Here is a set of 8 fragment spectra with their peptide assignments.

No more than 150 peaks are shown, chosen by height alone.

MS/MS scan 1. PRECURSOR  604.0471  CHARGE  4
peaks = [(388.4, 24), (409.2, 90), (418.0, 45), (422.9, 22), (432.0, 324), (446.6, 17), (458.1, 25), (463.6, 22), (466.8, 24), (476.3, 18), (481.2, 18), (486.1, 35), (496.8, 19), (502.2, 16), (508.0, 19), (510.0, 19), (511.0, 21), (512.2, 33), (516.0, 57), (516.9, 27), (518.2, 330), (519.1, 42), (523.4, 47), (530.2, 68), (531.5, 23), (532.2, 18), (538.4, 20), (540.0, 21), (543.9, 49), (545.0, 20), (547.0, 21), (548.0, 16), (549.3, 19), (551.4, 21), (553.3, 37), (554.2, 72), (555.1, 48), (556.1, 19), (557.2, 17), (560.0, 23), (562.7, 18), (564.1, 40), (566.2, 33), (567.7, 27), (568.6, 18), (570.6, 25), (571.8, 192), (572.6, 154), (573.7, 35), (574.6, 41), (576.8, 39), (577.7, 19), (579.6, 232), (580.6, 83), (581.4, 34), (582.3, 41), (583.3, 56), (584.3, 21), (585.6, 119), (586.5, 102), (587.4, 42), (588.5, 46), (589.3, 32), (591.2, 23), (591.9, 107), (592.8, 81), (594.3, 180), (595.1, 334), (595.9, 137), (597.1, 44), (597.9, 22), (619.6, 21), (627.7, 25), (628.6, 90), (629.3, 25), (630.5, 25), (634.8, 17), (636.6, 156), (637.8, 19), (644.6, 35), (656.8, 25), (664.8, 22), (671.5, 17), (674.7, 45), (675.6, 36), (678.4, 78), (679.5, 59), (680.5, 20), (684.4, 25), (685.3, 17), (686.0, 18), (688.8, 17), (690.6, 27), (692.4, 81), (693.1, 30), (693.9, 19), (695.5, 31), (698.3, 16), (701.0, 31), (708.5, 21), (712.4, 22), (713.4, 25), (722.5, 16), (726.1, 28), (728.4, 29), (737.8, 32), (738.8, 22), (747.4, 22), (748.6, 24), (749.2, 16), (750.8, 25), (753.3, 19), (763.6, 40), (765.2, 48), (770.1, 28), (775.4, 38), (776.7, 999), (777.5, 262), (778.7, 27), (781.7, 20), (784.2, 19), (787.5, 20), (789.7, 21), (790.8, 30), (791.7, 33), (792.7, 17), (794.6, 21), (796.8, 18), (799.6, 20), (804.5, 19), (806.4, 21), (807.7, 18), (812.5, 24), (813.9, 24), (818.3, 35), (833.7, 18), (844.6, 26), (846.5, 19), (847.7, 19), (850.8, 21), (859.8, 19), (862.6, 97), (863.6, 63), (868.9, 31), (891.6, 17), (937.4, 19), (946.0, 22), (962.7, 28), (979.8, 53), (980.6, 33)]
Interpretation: AIHVEQPSPAQLGDFQGDPHNR
Match confidence: 99%
Precursor error: +0.9 ppm; Cleavages seen: 5 of 21
Matched peaks: 409.2: y3-NH3 | 432.0: b8^2 | 518.2: y14^3 | 571.8: y10^2 | 579.6: y16^3 or b11^2 | 628.6: y11^2 | 636.6: b12^2 | 692.4: y12^2 | 775.4: b7 | 776.7: y14^2 | 862.6: b8 | 863.6: b8 M+1

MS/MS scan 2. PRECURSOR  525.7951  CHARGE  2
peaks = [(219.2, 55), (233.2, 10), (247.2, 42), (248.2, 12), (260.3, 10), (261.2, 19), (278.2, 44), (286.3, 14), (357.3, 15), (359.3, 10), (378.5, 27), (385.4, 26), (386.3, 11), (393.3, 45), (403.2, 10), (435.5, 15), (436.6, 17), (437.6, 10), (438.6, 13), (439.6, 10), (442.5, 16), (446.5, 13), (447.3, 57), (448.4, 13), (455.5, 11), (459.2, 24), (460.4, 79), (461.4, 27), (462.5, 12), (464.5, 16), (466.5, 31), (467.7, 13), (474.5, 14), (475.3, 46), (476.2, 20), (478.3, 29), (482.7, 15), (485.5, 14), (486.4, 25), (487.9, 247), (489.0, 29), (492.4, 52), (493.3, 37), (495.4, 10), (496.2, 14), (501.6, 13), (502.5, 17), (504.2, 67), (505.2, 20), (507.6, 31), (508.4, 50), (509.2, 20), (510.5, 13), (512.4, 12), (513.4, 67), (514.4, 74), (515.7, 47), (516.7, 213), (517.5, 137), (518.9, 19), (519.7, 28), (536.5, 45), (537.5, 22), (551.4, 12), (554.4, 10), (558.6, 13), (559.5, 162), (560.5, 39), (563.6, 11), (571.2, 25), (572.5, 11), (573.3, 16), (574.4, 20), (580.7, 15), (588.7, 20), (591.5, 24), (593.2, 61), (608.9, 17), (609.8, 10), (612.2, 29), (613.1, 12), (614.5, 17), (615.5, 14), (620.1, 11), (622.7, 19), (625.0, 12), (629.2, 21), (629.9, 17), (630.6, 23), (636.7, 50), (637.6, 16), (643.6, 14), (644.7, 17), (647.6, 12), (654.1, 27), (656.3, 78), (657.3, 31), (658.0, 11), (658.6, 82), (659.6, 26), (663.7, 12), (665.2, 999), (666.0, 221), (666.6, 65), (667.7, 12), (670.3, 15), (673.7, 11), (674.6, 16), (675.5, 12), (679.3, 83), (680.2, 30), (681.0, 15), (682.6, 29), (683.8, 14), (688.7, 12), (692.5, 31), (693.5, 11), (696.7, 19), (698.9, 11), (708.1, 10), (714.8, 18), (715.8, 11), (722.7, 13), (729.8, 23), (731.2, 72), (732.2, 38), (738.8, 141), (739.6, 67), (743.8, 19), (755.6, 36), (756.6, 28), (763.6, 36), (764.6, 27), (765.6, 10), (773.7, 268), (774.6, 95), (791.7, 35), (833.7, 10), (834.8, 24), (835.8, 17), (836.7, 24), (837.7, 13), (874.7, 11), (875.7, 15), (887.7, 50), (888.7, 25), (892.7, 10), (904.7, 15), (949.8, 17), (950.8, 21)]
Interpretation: YNDVVTVLK
Match confidence: 99%
Precursor error: -0.1 ppm; Cleavages seen: 6 of 8
Matched peaks: 278.2: b2 | 393.3: b3 | 460.4: y4 | 461.4: y4 M+1 | 475.3: b4-NH3 | 476.2: b4-NH3 M+1 | 492.4: b4 | 516.7: p-H2O^2 | 559.5: y5 | 560.5: y5 M+1 | 574.4: b5-NH3 | 591.5: b5 | 658.6: y6 | 659.6: y6 M+1 | 692.5: b6 | 693.5: b6 M+1 | 755.6: y7-H2O | 773.7: y7 | 774.6: y7 M+1 | 791.7: b7

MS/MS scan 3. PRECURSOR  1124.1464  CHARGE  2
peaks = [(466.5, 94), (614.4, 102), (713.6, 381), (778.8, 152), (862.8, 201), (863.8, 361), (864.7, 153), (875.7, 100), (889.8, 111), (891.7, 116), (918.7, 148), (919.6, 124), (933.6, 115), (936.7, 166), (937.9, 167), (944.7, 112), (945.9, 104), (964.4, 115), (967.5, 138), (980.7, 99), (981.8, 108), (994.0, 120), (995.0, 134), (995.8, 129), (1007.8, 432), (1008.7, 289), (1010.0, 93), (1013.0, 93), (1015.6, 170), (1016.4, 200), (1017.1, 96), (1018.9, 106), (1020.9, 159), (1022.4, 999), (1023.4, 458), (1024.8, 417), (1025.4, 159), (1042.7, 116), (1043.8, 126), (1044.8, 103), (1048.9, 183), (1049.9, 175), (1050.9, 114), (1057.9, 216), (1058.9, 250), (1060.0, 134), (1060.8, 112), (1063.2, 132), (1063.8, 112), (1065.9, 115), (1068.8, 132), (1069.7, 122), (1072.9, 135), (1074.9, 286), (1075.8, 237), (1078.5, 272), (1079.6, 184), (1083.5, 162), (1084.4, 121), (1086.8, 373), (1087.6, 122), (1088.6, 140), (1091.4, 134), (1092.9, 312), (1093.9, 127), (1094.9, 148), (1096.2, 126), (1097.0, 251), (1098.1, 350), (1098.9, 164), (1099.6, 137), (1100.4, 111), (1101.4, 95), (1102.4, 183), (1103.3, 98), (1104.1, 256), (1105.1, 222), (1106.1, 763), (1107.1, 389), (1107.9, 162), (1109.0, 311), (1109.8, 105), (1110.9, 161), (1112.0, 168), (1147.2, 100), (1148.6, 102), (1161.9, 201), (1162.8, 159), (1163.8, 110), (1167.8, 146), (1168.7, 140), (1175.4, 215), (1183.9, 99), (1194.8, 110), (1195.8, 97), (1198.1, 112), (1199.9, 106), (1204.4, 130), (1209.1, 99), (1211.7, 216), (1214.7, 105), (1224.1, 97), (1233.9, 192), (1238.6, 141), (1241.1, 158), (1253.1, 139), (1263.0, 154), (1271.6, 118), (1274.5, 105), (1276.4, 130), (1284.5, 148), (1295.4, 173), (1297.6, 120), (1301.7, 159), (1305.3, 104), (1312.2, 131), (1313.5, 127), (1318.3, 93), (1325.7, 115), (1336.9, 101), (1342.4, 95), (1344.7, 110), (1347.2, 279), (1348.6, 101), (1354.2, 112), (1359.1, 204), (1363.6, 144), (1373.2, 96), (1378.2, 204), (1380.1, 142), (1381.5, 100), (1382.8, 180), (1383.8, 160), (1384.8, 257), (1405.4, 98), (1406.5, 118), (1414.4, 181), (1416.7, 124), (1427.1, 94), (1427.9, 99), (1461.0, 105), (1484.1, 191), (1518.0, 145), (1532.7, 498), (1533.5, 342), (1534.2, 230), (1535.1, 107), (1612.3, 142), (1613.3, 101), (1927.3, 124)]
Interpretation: AQPILLQHLLLAYVEQLER
Match confidence: 98%
Precursor error: -0.2 ppm; Cleavages seen: 2 of 18
Matched peaks: 1007.8: y8 | 1008.7: y8 M+1 | 1024.8: y17^2

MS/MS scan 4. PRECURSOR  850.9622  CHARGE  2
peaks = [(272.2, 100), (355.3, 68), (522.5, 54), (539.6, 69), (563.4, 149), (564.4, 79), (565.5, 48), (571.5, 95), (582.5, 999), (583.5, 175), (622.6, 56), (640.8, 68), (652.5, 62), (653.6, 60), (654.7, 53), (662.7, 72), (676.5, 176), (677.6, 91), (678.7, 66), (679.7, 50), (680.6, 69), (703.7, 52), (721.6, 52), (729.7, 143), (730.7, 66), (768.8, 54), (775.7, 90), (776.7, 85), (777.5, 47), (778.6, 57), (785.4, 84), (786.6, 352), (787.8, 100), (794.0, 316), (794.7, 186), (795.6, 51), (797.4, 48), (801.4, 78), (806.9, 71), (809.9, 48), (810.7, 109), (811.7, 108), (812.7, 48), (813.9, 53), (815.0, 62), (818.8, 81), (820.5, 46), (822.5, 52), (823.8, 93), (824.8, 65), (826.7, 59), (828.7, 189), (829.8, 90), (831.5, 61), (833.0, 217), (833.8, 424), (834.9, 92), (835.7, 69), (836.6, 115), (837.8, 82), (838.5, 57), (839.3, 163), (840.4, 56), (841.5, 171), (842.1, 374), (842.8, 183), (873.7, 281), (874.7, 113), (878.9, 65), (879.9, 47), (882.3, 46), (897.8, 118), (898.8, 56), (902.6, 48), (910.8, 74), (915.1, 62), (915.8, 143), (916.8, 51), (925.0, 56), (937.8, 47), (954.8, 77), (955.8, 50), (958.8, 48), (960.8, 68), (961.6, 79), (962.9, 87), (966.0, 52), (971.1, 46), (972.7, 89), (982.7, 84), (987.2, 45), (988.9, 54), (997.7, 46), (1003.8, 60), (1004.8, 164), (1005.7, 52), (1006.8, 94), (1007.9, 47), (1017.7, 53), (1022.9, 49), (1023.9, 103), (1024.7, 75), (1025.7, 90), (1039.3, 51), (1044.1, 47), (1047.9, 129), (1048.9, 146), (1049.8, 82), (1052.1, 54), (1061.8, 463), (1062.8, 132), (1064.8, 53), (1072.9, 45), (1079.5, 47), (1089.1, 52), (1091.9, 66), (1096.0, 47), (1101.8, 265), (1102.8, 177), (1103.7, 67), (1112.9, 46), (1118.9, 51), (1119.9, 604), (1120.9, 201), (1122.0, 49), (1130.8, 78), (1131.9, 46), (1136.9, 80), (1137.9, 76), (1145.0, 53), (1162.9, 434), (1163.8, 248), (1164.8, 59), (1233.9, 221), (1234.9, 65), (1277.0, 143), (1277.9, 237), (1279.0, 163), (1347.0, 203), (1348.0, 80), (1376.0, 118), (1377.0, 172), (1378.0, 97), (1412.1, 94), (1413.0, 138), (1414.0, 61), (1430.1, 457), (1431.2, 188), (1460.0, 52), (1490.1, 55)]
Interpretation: QLILATGMSGFPNVPR
Match confidence: 98%
Precursor error: +1.1 ppm; Cleavages seen: 11 of 15
Matched peaks: 539.6: b5 | 582.5: y5 | 583.5: y5 M+1 | 622.6: b6-H2O | 640.8: b6 | 680.6: b7-NH3 | 729.7: y6 | 786.6: y7 | 787.8: y7 M+1 | 810.7: b8-H2O | 828.7: b8 | 829.8: b8 M+1 | 842.1: p-H2O^2 | 873.7: y8 | 874.7: y8 M+1 | 897.8: b9-H2O | 915.8: b9 | 916.8: b9 M+1 | 954.8: b10-H2O | 972.7: b10 | 1004.8: y9 | 1005.7: y9 M+1 | 1061.8: y10 | 1062.8: y10 M+1 | 1091.9: a11 | 1101.8: b11-H2O | 1119.9: b11 | 1120.9: b11 M+1 | 1162.9: y11 | 1163.8: y11 M+1 | 1233.9: y12 | 1234.9: y12 M+1 | 1347.0: y13 | 1348.0: y13 M+1 | 1412.1: b14-H2O | 1413.0: b14-NH3 | 1414.0: b14-NH3 M+1 | 1430.1: b14 | 1431.2: b14 M+1 | 1460.0: y14

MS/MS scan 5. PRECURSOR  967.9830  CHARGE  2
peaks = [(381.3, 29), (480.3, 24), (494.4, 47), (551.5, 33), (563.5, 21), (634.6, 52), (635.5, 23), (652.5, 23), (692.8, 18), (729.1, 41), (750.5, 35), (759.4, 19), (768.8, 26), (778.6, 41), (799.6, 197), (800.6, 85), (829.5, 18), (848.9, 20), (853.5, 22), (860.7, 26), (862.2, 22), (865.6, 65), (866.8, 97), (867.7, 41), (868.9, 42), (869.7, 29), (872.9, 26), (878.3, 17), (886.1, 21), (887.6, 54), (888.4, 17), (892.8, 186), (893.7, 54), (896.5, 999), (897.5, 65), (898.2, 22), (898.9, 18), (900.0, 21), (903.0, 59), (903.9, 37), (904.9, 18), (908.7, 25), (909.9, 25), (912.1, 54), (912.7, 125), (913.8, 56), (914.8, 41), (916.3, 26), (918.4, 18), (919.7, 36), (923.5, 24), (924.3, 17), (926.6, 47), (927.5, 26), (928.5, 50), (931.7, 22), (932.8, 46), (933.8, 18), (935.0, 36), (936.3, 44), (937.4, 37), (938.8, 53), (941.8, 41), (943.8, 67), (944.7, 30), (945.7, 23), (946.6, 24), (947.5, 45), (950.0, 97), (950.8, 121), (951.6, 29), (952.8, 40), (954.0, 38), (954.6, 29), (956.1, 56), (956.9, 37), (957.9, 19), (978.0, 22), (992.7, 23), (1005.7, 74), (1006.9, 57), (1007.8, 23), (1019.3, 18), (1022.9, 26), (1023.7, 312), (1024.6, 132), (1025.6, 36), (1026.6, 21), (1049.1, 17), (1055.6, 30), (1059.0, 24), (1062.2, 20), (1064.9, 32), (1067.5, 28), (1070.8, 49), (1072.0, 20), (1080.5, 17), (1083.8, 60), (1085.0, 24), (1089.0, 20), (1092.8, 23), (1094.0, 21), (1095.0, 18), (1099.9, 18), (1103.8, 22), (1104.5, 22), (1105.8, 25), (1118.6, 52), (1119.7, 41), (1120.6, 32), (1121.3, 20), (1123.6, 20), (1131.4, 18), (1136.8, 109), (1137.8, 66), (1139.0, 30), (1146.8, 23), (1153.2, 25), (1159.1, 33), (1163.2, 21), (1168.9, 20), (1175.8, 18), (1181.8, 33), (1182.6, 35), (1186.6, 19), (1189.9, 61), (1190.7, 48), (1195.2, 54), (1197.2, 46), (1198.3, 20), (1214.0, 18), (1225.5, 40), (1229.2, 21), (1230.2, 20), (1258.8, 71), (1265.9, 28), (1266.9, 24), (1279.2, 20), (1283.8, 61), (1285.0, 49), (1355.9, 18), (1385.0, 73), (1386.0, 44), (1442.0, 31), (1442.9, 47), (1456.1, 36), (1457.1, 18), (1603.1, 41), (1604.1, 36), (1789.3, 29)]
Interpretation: (-17.03)-QVAVLSAFLGTDQAAM(+15.99)DAK
Match confidence: 99%
Precursor error: +3.1 ppm; Cleavages seen: 7 of 18
Matched peaks: 551.5: y5 | 563.5: b6-H2O | 634.6: b7-H2O | 652.5: b7 | 750.5: y7 | 799.6: b8 | 800.6: b8 M+1 | 865.6: y8 | 912.7: b9 | 913.8: b9 M+1 | 952.8: b10-NH3 | 1005.7: y10-H2O | 1023.7: y10 | 1024.6: y10 M+1 | 1070.8: b11 | 1136.8: y11 | 1137.8: y11 M+1 | 1265.9: y12-H2O | 1266.9: y12-H2O M+1 | 1283.8: y12 | 1285.0: y12 M+1 | 1385.0: b14 | 1386.0: b14 M+1 | 1603.1: b16 | 1604.1: b16 M+1

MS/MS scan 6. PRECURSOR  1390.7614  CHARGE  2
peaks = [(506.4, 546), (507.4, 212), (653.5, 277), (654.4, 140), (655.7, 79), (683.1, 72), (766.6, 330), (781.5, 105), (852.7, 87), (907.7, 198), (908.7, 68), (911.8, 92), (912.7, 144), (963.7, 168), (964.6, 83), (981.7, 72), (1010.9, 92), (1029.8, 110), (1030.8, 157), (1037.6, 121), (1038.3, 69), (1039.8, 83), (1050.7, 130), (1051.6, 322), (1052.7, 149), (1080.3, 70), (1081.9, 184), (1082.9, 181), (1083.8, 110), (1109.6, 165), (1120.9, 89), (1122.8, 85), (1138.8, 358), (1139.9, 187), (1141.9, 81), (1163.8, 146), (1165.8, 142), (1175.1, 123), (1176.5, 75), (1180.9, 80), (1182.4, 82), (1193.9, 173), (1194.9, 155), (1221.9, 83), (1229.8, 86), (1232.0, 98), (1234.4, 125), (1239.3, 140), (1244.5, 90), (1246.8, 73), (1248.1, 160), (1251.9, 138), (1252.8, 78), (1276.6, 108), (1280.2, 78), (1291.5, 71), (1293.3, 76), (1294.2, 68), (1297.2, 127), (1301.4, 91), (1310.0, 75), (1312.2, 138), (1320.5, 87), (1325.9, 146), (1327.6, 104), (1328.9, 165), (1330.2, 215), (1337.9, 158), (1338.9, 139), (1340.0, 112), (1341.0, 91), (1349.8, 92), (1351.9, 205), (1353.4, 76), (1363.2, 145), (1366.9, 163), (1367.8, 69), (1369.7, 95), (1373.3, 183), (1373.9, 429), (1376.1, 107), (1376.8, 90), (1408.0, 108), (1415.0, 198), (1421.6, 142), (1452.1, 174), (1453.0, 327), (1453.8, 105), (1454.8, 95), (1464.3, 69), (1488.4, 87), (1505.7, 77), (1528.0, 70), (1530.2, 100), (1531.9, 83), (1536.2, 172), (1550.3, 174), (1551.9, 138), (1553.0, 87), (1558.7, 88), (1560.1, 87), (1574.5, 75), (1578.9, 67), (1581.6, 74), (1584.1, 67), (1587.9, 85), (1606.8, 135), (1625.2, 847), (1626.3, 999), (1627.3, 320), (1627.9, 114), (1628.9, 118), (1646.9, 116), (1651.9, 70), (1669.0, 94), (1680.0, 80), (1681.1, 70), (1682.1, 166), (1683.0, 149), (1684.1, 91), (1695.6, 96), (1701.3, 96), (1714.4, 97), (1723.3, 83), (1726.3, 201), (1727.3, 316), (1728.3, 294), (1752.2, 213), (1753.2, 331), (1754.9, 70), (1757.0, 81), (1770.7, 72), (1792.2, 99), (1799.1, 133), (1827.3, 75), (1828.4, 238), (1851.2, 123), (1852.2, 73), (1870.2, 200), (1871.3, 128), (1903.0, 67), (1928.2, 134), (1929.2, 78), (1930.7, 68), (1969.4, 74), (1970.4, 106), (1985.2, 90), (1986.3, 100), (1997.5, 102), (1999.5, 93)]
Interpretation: VILLDIEGTTTPISFVTDVLFPYAR
Match confidence: 90%
Precursor error: +1.2 ppm; Cleavages seen: 12 of 24
Matched peaks: 506.4: y4 | 507.4: y4 M+1 | 653.5: y5 | 654.4: y5 M+1 | 766.6: y6 | 1081.9: y9 | 1138.8: b11-H2O | 1139.9: b11-H2O M+1 | 1180.9: y10 | 1310.0: y11-H2O | 1366.9: b13 | 1367.8: b13 M+1 | 1415.0: y12 | 1528.0: y13 | 1584.1: b15-NH3 | 1625.2: y14 | 1626.3: y14 M+1 | 1726.3: y15 | 1827.3: y16 | 1928.2: y17 | 1929.2: y17 M+1 | 1985.2: y18 | 1986.3: y18 M+1

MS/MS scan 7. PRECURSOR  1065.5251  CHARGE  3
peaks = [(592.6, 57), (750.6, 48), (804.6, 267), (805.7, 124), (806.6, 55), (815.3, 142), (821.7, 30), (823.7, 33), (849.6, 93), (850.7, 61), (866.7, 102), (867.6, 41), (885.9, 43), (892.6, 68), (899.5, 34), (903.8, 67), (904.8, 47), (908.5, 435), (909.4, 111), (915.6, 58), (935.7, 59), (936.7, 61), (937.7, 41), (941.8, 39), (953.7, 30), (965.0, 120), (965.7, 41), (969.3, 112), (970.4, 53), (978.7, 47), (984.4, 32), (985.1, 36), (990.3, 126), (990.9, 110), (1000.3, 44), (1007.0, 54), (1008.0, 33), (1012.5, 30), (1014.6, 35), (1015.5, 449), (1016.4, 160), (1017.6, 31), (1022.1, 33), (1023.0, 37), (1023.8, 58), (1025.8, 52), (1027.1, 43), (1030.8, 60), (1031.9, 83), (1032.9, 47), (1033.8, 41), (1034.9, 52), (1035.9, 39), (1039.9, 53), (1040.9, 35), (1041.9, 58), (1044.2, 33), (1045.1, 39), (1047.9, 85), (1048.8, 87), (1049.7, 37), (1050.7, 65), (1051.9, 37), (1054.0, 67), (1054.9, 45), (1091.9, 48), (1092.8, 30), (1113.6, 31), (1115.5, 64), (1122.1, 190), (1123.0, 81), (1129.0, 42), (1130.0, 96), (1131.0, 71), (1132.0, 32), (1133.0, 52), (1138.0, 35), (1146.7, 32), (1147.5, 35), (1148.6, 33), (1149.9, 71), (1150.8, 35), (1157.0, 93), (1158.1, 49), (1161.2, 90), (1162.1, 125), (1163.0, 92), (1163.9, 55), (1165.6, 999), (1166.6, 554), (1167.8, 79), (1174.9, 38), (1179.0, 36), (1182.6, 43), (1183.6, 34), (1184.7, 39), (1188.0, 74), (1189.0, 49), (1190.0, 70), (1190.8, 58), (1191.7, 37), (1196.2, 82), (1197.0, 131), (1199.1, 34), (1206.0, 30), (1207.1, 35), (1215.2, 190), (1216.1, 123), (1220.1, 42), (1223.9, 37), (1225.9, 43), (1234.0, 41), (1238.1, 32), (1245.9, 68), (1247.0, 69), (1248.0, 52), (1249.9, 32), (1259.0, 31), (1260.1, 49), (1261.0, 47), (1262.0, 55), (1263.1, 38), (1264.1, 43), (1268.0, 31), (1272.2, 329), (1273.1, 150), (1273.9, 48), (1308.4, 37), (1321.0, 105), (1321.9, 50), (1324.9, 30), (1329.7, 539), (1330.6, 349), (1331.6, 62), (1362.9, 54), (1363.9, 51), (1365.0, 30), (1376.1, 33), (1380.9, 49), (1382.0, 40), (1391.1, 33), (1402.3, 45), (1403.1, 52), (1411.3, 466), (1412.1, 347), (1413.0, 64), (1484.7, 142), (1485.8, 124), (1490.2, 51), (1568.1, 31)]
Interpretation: AGVFYDNVSNVTIWGNHSTTQVPDFLNAK
Match confidence: 90%
Precursor error: +2.1 ppm; Cleavages seen: 5 of 28
Matched peaks: 815.3: y15^2 | 866.7: b8 | 867.6: b8 M+1 | 965.0: y17^2 | 1015.5: y18^2 | 1196.2: b22^2

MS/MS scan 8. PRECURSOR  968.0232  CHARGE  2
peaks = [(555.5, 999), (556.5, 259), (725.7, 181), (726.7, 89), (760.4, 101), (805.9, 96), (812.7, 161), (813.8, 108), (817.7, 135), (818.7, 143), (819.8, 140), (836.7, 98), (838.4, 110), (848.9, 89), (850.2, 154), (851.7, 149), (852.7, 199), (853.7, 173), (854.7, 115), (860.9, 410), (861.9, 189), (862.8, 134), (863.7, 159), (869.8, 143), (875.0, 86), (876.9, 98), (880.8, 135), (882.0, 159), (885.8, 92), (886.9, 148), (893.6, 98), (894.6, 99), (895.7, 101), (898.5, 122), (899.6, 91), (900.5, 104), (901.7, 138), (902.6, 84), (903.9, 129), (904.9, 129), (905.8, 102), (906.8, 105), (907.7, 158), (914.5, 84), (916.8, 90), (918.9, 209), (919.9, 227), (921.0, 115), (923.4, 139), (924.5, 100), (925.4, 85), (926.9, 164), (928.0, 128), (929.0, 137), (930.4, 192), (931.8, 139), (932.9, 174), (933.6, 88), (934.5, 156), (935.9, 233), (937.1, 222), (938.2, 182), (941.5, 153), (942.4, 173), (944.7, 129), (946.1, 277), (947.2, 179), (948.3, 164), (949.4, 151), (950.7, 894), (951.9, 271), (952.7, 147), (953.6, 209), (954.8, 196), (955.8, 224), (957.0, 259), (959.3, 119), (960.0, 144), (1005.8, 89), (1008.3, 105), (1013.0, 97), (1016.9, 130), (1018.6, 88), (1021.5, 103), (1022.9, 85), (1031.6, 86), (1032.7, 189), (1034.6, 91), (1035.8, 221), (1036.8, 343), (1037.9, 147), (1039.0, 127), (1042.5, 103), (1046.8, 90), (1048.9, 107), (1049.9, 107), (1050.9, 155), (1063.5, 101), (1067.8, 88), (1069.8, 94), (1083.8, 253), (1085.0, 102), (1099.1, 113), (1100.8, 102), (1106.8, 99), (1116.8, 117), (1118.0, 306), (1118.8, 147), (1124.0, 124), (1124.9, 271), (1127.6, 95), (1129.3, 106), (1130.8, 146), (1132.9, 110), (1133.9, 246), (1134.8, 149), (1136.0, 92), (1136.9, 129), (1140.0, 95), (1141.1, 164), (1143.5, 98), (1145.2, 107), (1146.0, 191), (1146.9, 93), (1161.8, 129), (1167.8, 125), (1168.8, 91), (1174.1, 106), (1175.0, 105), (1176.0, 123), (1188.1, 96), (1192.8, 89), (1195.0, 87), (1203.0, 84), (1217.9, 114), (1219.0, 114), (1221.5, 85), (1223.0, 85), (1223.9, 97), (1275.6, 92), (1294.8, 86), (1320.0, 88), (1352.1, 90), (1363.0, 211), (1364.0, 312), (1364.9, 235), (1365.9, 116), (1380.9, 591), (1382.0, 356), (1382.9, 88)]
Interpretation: LVISSAM(+15.99)SNGFSGLPGLLR
Match confidence: 99%
Precursor error: +1.2 ppm; Cleavages seen: 6 of 18
Matched peaks: 555.5: y5 | 556.5: y5 M+1 | 725.7: y7 | 726.7: y7 M+1 | 812.7: y8 | 813.8: y8 M+1 | 959.3: p-H2O^2 | 1016.9: y10 | 1130.8: y11 | 1217.9: y12 | 1380.9: b14 | 1382.0: b14 M+1

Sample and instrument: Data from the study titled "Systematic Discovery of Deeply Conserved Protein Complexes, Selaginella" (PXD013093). Taxon: Selaginella moellendorffii. Enzyme used for proteolysis: trypsin. Instrument: Orbitrap Fusion Lumos. Fragment m/z values are accurate only to about 0.5.